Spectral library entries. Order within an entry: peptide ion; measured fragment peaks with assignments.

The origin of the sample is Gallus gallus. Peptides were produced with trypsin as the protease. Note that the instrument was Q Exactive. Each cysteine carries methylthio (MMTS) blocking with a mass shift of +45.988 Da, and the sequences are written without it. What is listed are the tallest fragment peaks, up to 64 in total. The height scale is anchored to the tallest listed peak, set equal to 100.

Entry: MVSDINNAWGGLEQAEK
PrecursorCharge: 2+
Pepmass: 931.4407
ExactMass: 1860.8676
peaks:
  - [104.05, 15, "imm. M"]
  - [129.10, 12]
  - [130.08, 6]
  - [147.11, 14, "y1"]
  - [158.10, 18]
  - [187.11, 4, "internal VS"]
  - [201.10, 7]
  - [203.12, 91]
  - [229.10, 12]
  - [231.12, 48, "b2"]
  - [240.11, 5]
  - [258.14, 10]
  - [276.16, 10, "y2"]
  - [288.16, 4]
  - [300.13, 13, "internal NNA"]
  - [302.13, 9, "internal VSD"]
  - [311.14, 6]
  - [316.15, 14, "internal SDI"]
  - [318.15, 9, "b3"]
  - [329.15, 5]
  - [347.19, 20, "y3"]
  - [357.18, 4, "internal GGLE"]
  - [387.21, 5]
  - [415.18, 13]
  - [430.19, 6, "internal SDIN"]
  - [433.18, 44, "b4"]
  - [447.19, 7]
  - [458.23, 11, "y4-NH3"]
  - [475.25, 22, "y4"]
  - [485.20, 9]
  - [500.25, 4, "y9-H2O^2"]
  - [518.27, 12, "a5"]
  - [543.25, 5]
  - [546.26, 7, "b5"]
  - [556.28, 5]
  - [586.28, 6, "y5-H2O"]
  - [598.25, 9]
  - [604.29, 23, "y5"]
  - [615.28, 13]
  - [660.31, 5, "b6"]
  - [685.32, 5]
  - [714.35, 4]
  - [717.38, 7, "y6"]
  - [729.30, 3]
  - [742.35, 5]
  - [757.32, 7, "b7-NH3"]
  - [774.40, 25, "y7"]
  - [784.33, 4]
  - [813.40, 6]
  - [831.42, 100, "y8"]
  - [845.38, 9, "b8"]
  - [871.39, 4]
  - [923.44, 3]
  - [1000.47, 5, "y9-NH3"]
  - [1017.50, 87, "y9"]
  - [1088.54, 38, "y10"]
  - [1185.55, 5, "y11-NH3"]
  - [1202.58, 26, "y11"]
  - [1299.59, 12, "y12-NH3"]
  - [1316.62, 51, "y12"]
  - [1429.70, 10, "y13"]
  - [1544.74, 7, "y14"]
  - [1614.74, 6, "y15-NH3"]
  - [1631.77, 18, "y15"]
P(correct): 0.99

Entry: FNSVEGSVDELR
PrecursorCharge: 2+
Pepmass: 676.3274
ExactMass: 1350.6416
peaks:
  - [101.07, 15]
  - [102.05, 5, "imm. E"]
  - [110.07, 11]
  - [120.08, 62, "imm. F"]
  - [129.10, 21]
  - [131.08, 6]
  - [136.08, 6]
  - [147.11, 12]
  - [155.08, 7]
  - [159.10, 12]
  - [169.11, 5]
  - [171.11, 4]
  - [175.12, 19, "y1"]
  - [185.12, 9]
  - [187.10, 9]
  - [197.11, 5]
  - [203.10, 8]
  - [207.11, 5]
  - [214.12, 11]
  - [217.10, 11]
  - [229.12, 8]
  - [233.16, 12]
  - [240.13, 4]
  - [245.10, 9]
  - [262.12, 22, "b2"]
  - [283.14, 12]
  - [288.20, 12, "y2"]
  - [300.16, 8]
  - [312.17, 7]
  - [326.17, 6]
  - [329.19, 24]
  - [331.14, 18, "b3-H2O"]
  - [349.15, 11, "b3"]
  - [362.70, 5]
  - [385.19, 5]
  - [399.17, 6]
  - [403.20, 8]
  - [417.23, 12]
  - [430.25, 9]
  - [441.20, 15]
  - [465.25, 13]
  - [512.24, 11]
  - [532.27, 4, "y4"]
  - [548.20, 5]
  - [560.33, 5]
  - [631.35, 4, "y5"]
  - [687.38, 7]
  - [718.37, 6, "y6"]
  - [724.41, 100]
  - [775.39, 37, "y7"]
  - [792.42, 6]
  - [823.48, 10]
  - [852.39, 5]
  - [877.35, 10]
  - [886.42, 8, "y8-H2O"]
  - [894.52, 9]
  - [904.44, 49, "y8"]
  - [967.45, 9]
  - [990.43, 7]
  - [1003.50, 15, "y9"]
  - [1009.54, 14]
  - [1090.54, 29, "y10"]
  - [1094.51, 8]
  - [1134.52, 5]
P(correct): 0.99

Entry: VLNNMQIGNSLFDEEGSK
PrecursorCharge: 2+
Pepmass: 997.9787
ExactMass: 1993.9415
peaks:
  - [102.05, 4, "imm. E"]
  - [104.05, 4, "imm. M"]
  - [110.07, 4]
  - [120.08, 6, "imm. F"]
  - [129.10, 15, "y1-H2O"]
  - [136.08, 6]
  - [138.05, 4]
  - [147.11, 13, "y1"]
  - [153.30, 3]
  - [159.09, 6]
  - [169.12, 12]
  - [175.12, 5]
  - [185.17, 24, "a2"]
  - [197.13, 6]
  - [213.16, 19, "b2"]
  - [225.12, 3]
  - [229.09, 24, "internal NN"]
  - [234.14, 7, "y2"]
  - [246.11, 7]
  - [260.11, 7, "internal MQ"]
  - [278.15, 5]
  - [291.17, 20, "y3"]
  - [327.20, 7, "b3"]
  - [342.17, 11]
  - [360.13, 13, "internal NNM"]
  - [374.15, 5, "internal NMQ"]
  - [376.18, 11]
  - [383.19, 6]
  - [397.17, 8]
  - [402.20, 4, "y4-H2O"]
  - [420.21, 17, "y4"]
  - [424.22, 8, "b4-NH3"]
  - [441.25, 10, "b4"]
  - [445.19, 5]
  - [454.14, 4]
  - [462.23, 3, "internal NSLF"]
  - [471.17, 9]
  - [482.25, 7]
  - [488.21, 12]
  - [496.29, 14]
  - [510.25, 13]
  - [549.25, 17, "y5"]
  - [555.26, 9, "b5-NH3"]
  - [572.29, 14, "b5"]
  - [608.25, 8]
  - [664.28, 24, "y6"]
  - [683.32, 11, "b6-NH3"]
  - [811.35, 33, "y7"]
  - [1011.46, 17, "y9"]
  - [1125.50, 14, "y10"]
  - [1165.50, 14, "y11-NH3"]
  - [1182.53, 100, "y11"]
  - [1295.61, 47, "y12"]
  - [1406.64, 27, "y13-NH3"]
  - [1423.65, 20, "y13"]
  - [1554.69, 13, "y14"]
P(correct): 0.99